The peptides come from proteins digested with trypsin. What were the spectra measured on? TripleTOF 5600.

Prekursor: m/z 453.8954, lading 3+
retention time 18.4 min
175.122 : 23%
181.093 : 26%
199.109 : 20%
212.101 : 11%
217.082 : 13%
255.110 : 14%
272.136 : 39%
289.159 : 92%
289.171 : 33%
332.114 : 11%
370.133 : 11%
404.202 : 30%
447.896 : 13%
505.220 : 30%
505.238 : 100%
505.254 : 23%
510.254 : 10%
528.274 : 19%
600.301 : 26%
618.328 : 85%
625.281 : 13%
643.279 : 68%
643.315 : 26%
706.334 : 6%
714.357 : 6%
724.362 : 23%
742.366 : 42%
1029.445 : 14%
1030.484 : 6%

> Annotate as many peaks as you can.
175.122 (y(1)) | 181.093 (b(2)-H2O) | 199.109 (b(2)) | 217.082 (int(SE)) | 272.136 (y(2)-NH3) | 289.159 (y(2)) | 332.114 (int(SED)) | 404.202 (y(3)) | 447.896 (parent-H2O^3) | 505.238 (y(4)) | 510.254 (b(5)-H2O) | 528.274 (b(5)) | 600.301 (y(5)-H2O) | 618.328 (y(5)) | 625.281 (b(6)-H2O) | 643.279 (b(6)) | 724.362 (b(7)-H2O) | 742.366 (b(7)) | 1030.484 (y(9)-H2O)

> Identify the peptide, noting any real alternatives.
PTLSEDVLTDNR
Conf.: 99%
Other candidates: n/a